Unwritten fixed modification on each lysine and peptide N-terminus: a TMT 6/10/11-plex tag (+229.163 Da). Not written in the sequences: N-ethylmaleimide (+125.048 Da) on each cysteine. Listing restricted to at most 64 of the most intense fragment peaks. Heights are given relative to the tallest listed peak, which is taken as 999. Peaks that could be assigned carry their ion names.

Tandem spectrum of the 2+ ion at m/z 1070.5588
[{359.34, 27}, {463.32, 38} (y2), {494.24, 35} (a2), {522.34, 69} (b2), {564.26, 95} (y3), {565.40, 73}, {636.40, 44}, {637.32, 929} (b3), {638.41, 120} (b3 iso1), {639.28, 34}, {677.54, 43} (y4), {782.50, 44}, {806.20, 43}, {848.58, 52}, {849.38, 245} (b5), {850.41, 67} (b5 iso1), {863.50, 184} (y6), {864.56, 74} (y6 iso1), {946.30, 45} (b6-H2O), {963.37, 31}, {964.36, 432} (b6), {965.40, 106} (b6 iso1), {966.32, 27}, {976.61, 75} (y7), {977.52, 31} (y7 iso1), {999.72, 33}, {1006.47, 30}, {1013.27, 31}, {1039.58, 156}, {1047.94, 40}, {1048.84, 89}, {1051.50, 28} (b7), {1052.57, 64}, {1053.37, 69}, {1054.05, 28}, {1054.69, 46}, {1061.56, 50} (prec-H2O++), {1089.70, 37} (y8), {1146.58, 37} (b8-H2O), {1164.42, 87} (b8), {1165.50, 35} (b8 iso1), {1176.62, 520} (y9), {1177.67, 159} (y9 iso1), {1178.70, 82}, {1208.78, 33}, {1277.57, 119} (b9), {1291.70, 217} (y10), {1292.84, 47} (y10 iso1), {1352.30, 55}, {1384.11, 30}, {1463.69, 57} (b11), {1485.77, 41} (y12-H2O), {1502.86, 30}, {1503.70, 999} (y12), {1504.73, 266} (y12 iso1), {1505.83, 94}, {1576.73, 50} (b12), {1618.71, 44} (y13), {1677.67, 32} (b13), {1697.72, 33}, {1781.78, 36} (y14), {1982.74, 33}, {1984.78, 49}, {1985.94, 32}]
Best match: EYDPDDSLIGEITSK
Assignment confidence: confident, 99%
Lower-ranked matches: n/a
Error: +1.9 ppm
Explained intensity: 79%
Cleavages seen: 11 of 14
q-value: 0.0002
Source protein: S-adenosyl-L-methionine-dependent tRNA 4-demethylwyosine synthase TYW1 (Tyw1, Q8BJM7)
Protein's organism: Mus musculus
Precursor neutral mass: 2139.103 Da

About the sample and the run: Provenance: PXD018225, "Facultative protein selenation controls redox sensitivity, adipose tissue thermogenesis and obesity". Organism of origin: Mus musculus. Proteins were proteolysed with trypsin. Acquired on LTQ Orbitrap Velos with CID. Expect fragment mass errors of up to 0.5 m/z.